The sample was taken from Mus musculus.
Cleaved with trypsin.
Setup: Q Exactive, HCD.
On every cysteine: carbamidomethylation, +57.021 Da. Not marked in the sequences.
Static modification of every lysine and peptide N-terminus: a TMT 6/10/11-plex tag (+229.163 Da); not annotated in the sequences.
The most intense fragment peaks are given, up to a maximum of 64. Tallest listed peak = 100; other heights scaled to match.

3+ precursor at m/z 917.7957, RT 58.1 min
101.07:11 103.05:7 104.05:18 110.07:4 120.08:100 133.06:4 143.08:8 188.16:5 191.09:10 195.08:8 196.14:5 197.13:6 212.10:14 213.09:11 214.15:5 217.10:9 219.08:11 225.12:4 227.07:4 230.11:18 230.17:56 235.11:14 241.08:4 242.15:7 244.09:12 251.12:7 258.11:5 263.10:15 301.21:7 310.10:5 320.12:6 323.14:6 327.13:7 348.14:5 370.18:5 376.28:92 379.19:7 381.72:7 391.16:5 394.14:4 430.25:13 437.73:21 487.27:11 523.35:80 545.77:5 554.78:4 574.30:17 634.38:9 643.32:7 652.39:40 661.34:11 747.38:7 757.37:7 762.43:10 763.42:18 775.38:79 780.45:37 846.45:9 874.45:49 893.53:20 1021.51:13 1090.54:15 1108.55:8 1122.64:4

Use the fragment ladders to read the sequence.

Precursor: m/z 917.7957; charge: 3+; neutral mass: 2750.365 Da.

The y-ion series, read from the C-terminus, with a start of 19.018 (water plus a proton):
y1 376.28: +357.26 = K(+229.16)
y2 523.35: +147.07 = F
y3 652.39: +129.04 = E
y4 780.45: +128.06 = Q
y5 893.53: +113.08 = L/I
y7 1122.64: +229.11 = a gap, perhaps Q + T
From: last y ion; to: whole peptide (MH+); difference: 1628.73 = a gap that this step does not resolve

b ladder (N-terminus first), start = proton (1.007):
b1 301.21: +300.20 = A with the terminal +229.16
b2 430.25: +129.04 = E
b3 487.27: +57.02 = G
b4 574.30: +87.03 = S
b5 661.34: +87.04 = S
b6 775.38: +114.04 = N
b7 874.45: +99.07 = V
b9 1108.55: +234.10 = a gap, perhaps A + Y, or F + S, or H + P

Given the precursor mass, the b ion at 1108.55 and the y ion at 1122.64 break bonds that are 521.19 apart: a gap that this step does not resolve

What the steps support is AEGSSNV<234.10><521.19><229.11>LQEFK; they leave the rest open. L is written for L/I.

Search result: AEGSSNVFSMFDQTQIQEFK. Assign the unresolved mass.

FS weighs 234.100, for the gap of 234.10.
MFDQ weighs 521.194, for the gap of 521.19.
TQ weighs 229.106, for the gap of 229.11.
Peptide mass: 2750.363 Da (calculated).

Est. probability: 99%
Fragment ions:
  120.08 Imm-F
  376.28 y1
  523.35 y2
  775.38 b6
  230.17 intact tag
  874.45 b7
  652.39 y3
  780.45 y4
  893.53 y5
  104.05 Imm-M
  230.11 int(QT)
  763.42 y4-NH3
  574.30 b4
  263.10 int(FD)
  1090.54 b9-H2O
  212.10 int(QT-H2O)
  235.11 int(FS)
  430.25 b2
  244.09 int(DQ)
  661.34 b5
  101.07 Imm-Q
  219.08 int(SM)
  487.27 b3
  762.43 y4-H2O
  191.09 int(SM-CO)
  634.38 y3-H2O
  217.10 int(FS-H2O)
  846.45 a7
  1108.55 b9
  301.21 b1
  643.32 b5-H2O
  242.15 int(QI)
  381.72 y4-H2O++
  757.37 b6-H2O
  747.38 a6
  258.11 int(QE)
  214.15 int(QI-CO)
  391.16 int(FDQ)
  394.14 int(MFD)
  1122.64 y7